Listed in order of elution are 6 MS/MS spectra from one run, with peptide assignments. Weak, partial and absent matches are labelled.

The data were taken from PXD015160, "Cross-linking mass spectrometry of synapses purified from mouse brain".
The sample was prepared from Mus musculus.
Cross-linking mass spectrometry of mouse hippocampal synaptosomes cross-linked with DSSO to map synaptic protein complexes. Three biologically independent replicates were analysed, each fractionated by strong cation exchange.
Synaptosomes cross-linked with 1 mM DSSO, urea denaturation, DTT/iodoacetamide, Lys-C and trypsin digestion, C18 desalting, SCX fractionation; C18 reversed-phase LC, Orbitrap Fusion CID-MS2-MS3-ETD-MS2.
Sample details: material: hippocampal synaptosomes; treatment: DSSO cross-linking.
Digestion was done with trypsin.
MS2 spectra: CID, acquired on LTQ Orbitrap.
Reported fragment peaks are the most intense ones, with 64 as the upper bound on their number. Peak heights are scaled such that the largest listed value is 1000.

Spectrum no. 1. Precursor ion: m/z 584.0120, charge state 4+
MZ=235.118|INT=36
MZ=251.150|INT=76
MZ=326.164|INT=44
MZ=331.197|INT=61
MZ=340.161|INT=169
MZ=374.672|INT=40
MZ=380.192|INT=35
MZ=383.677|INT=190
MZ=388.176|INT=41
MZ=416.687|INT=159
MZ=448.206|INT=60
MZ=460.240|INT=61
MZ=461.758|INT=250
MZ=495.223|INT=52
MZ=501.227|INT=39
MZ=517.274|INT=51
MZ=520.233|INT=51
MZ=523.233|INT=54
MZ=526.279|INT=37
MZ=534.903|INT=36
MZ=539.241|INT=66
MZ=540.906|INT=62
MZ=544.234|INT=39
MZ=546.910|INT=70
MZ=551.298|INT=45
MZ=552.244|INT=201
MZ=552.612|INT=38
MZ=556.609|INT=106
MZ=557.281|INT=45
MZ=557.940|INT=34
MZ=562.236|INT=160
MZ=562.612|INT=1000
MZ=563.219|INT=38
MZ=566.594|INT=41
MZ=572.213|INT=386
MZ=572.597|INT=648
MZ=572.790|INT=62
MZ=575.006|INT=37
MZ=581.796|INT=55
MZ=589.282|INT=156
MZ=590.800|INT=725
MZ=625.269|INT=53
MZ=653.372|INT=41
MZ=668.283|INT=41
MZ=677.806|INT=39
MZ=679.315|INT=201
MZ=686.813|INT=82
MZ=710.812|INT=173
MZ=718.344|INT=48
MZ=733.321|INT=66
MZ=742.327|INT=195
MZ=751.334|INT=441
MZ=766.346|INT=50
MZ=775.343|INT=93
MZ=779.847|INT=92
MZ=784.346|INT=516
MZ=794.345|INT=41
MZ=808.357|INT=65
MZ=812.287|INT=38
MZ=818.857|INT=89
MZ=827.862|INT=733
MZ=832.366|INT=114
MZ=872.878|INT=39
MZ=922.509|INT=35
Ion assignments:
m/z 331.197: y3 +PSK
m/z 460.240: y4 +E
m/z 589.282: y5 +E
m/z 775.343: y7 +GE
m/z 388.176: y7 2+
m/z 832.366: y8 +G
m/z 416.687: y8 2+
m/z 710.812: y13 2+
m/z 784.346: y14 2+ +F
m/z 523.233: y14 3+
m/z 827.862: y15 2+ +S
m/z 552.244: y15 3+
m/z 235.118: b2 +HP
m/z 679.315: b7
m/z 340.161: b7 2+
m/z 766.346: b8 +S
m/z 383.677: b8 2+
m/z 686.813: b13 2+
m/z 751.334: b14 2+ +E
m/z 501.227: b14 3+
m/z 779.847: b15 2+ +G
m/z 520.233: b15 3+
m/z 808.357: b16 2+ +G
m/z 539.241: b16 3+
m/z 872.878: b17 2+ +E
m/z 625.269: b18 3+ +E
m/z 668.283: b19 3+ +E
m/z 818.857: y15-H2O 2+
m/z 562.236: b6-H2O
m/z 563.219: b6-NH3
m/z 374.672: b8-H2O 2+
m/z 448.206: b9-H2O 2+
m/z 677.806: b13-H2O 2+
m/z 742.327: b14-H2O 2+
Best candidate: HPSGSNVSFSRDTEGGEEEPSK
ID confidence: confident
Alternative assignments: nothing close
Calculated monoisotopic mass: 2332.0204 Da | Stretches of unproven order: H1-P2, S3-V7, S10-T13, P20-K22

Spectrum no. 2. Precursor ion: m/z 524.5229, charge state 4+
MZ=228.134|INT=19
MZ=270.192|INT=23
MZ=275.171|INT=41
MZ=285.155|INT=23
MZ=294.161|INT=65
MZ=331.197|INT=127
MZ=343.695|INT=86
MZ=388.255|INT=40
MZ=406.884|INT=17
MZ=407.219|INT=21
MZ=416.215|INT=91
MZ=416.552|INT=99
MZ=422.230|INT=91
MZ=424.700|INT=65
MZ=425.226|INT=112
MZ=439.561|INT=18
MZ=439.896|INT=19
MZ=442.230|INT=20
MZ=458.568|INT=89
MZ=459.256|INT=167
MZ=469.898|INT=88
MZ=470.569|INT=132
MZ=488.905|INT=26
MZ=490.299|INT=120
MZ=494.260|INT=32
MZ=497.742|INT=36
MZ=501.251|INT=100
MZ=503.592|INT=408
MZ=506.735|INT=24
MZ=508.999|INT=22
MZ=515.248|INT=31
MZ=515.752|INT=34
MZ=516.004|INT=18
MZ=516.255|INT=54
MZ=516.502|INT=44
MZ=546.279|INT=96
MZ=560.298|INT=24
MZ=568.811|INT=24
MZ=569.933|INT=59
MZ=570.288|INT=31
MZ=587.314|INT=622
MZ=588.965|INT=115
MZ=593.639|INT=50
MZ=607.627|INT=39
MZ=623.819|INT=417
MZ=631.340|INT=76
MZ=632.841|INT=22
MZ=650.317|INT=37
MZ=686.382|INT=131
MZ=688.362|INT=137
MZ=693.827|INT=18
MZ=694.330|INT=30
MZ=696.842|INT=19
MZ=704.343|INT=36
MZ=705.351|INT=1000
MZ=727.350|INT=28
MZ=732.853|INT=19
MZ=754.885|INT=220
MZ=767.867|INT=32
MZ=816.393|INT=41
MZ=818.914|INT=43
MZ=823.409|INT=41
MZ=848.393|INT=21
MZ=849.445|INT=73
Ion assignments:
m/z 331.197: y3 +PSK
m/z 459.256: y4 +Q
m/z 587.314: y5 +Q
m/z 294.161: y5 2+
m/z 686.382: y6 +V
m/z 343.695: y6 2+
m/z 849.445: y7 +Y
m/z 425.226: y7 2+
m/z 694.330: y12 2+
m/z 767.867: y13 2+ +F
m/z 816.393: y14 2+ +P
m/z 270.192: b2 +RI
m/z 623.819: b11 2+
m/z 416.215: b11 3+
m/z 705.351: b12 2+ +Y
m/z 470.569: b12 3+
m/z 754.885: b13 2+ +V
m/z 503.592: b13 3+
m/z 818.914: b14 2+ +Q
m/z 546.279: b14 3+
m/z 588.965: b15 3+ +Q
m/z 442.230: y4-NH3
m/z 570.288: y5-NH3
m/z 285.155: y5-H2O 2+
m/z 696.842: b12-NH3 2+
m/z 228.134: internal VQ
m/z 416.552: b11 3+ isotope
Best candidate: RIPPPFAHNSEYVQQPSK
ID confidence: confident
Alternative assignments: nothing close
Calculated monoisotopic mass: 2094.0647 Da | Stretches of unproven order: R1-I2, A7-E11, P16-K18

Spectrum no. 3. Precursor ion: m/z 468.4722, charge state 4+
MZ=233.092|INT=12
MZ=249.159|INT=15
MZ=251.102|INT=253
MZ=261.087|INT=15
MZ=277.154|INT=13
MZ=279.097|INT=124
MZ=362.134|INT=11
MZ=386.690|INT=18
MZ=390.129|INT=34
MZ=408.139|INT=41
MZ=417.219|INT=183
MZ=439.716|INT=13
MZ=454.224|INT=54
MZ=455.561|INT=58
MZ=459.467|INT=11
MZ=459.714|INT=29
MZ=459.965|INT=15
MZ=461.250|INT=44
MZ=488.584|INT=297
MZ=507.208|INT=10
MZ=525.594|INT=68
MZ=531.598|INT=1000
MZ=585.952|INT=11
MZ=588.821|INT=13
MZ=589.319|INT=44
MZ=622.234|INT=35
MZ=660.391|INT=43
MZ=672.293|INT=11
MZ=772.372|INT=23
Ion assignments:
m/z 461.250: y7 2+
m/z 417.219: y10 3+ +GRD
m/z 455.561: y11 3+ +D
m/z 488.584: y12 3+ +V
m/z 531.598: y13 3+ +E
m/z 585.952: y14 3+ +Y
m/z 439.716: y14 4+
m/z 279.097: b2 +DY
m/z 408.139: b3 +E
m/z 507.208: b4 +V
m/z 622.234: b5 +D
m/z 261.087: b2-H2O
m/z 390.129: b3-H2O
m/z 251.102: a2
Best candidate: DYEVDGRDYHFVISR
ID confidence: probable
Alternative assignments: nothing close
Calculated monoisotopic mass: 1869.8646 Da | Stretches of unproven order: G6-D8, Y9-R15

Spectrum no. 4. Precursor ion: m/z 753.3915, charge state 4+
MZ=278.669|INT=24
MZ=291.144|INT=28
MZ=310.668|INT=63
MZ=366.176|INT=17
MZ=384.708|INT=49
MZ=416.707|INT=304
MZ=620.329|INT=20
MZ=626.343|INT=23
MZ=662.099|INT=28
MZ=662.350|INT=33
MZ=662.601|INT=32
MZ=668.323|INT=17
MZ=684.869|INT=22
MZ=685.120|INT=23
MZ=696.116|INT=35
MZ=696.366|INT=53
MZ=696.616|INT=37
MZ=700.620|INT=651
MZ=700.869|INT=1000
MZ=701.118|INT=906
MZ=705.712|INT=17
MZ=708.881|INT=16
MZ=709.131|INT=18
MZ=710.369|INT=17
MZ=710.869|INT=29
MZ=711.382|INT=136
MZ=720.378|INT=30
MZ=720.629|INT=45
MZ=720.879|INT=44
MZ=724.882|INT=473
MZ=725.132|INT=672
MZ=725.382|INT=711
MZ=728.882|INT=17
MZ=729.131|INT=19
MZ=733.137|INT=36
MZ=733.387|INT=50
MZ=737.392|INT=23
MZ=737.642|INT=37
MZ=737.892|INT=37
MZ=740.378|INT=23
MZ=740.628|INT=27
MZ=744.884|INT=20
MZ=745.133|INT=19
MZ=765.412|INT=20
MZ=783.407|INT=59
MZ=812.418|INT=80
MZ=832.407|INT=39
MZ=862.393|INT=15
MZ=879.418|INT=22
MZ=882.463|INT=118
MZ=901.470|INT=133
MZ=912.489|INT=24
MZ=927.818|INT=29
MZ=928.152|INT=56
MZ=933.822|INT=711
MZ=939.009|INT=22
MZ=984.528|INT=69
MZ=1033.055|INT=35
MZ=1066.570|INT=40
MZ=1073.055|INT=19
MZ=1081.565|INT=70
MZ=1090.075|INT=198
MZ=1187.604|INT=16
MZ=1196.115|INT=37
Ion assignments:
m/z 620.329: y5
m/z 310.668: y5 2+
m/z 832.407: y7 +PD
m/z 416.707: y7 2+
m/z 765.412: y13 2+
m/z 939.009: y16 2+ +PLH
m/z 626.343: y16 3+
m/z 1066.570: y19 2+ +PAS
m/z 711.382: y19 3+
m/z 783.407: y21 3+ +SE
m/z 812.418: y22 3+ +S
m/z 882.463: y24 3+ +PI
m/z 901.470: y25 3+ +G
m/z 933.822: y26 3+ +P
m/z 700.620: y26 4+
m/z 724.882: y27 4+ +P
m/z 366.176: b4
m/z 879.418: b9
m/z 1090.075: b21 2+
m/z 1196.115: b23 2+ +PD
m/z 278.669: y5-CH4SO 2+
m/z 384.708: y7-CH4SO 2+
m/z 291.144: b3-H2O
m/z 862.393: b9-NH3
m/z 1081.565: b21-NH3 2+
m/z 1187.604: b23-NH3 2+
m/z 737.392: p-CH4SO 4+
m/z 700.869: y26 4+ isotope
m/z 701.118: y26 4+ 2nd isotope
m/z 725.132: y27 4+ isotope
m/z 725.382: y27 4+ 2nd isotope
m/z 737.642: p-CH4SO 4+ isotope
m/z 737.892: p-CH4SO 4+ 2nd isotope
Best candidate: NPPGPISSEPASPLHTIVIRDPDAAM[Oxidation]RR
ID confidence: probable
Alternative assignments: nothing close
Calculated monoisotopic mass: 3009.5454 Da | Stretches of unproven order: P5-I6, S8-E9, P10-S12, P13-H15, T16-D21, P22-D23, A24-R28

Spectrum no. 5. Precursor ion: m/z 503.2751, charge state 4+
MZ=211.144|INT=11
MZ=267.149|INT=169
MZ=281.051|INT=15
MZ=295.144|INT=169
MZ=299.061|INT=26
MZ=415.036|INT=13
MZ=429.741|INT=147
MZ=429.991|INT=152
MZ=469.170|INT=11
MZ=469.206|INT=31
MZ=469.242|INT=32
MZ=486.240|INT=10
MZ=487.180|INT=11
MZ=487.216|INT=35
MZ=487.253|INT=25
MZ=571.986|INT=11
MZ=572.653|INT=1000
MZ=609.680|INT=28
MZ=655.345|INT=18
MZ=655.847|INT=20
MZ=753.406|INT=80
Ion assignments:
m/z 655.345: y10 2+
m/z 753.406: y12 2+ +PV
m/z 572.653: y14 3+ +PI
m/z 429.741: y14 4+
m/z 295.144: b2 +FF
m/z 267.149: a2
m/z 211.144: internal PI
m/z 429.991: y14 4+ isotope
m/z 655.847: y10 2+ isotope
Best candidate: FFPIPVEHLEEEIRVR
ID confidence: possible
Alternative assignments: nothing close

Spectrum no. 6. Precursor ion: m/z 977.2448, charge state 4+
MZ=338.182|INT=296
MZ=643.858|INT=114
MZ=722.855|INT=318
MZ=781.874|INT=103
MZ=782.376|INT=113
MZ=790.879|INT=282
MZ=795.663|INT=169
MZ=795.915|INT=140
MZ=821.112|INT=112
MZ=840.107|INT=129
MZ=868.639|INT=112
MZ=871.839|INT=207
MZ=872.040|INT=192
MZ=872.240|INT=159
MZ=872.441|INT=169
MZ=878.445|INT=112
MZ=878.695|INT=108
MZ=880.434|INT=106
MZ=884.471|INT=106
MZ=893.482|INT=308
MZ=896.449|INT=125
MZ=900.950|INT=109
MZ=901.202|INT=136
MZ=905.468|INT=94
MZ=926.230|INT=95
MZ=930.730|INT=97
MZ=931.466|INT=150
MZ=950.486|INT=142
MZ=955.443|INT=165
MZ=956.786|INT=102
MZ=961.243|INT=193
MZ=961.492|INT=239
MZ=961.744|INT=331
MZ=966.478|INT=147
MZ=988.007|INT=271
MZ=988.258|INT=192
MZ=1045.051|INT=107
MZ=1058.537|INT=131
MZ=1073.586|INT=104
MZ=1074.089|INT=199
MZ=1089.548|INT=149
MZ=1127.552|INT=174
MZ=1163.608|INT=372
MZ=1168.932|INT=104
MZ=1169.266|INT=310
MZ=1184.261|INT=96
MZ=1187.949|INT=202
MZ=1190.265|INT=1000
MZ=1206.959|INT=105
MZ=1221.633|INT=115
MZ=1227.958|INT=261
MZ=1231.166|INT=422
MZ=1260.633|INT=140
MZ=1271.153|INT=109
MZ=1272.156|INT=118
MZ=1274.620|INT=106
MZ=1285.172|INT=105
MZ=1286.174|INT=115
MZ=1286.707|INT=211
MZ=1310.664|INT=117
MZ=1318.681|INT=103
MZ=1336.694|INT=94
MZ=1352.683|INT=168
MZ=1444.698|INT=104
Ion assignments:
m/z 893.482: y8
m/z 1127.552: y10 +SM[Oxidation]
m/z 1274.620: y11 +F
m/z 966.478: y17 2+
m/z 1058.537: y19 2+ +AI
m/z 1163.608: y21 2+ +PI
m/z 1271.153: y23 2+ +SQ
m/z 1352.683: y24 2+ +Y
m/z 1190.265: y31 3+
m/z 1227.958: y32 3+ +I
m/z 338.182: b3 +SHI
m/z 790.879: b13 2+
m/z 931.466: b16 2+ +PIA
m/z 988.007: b17 2+ +I
m/z 781.874: b13-H2O 2+
m/z 961.243: p-CH4SO 4+
m/z 782.376: b13-H2O 2+ isotope
m/z 961.492: p-CH4SO 4+ isotope
m/z 961.744: p-CH4SO 4+ 2nd isotope
Best candidate: SHIPEQLM[Oxidation]HIYSQPIAILQTSDLFSM[Oxidation]PEQLHAAK
ID confidence: probable
Alternative assignments: nothing close
Calculated monoisotopic mass: 3904.9492 Da | Stretches of unproven order: S1-H2, P4-I10, S12-Q13, P14-I15, L18-L23, S25-M26, P27-K34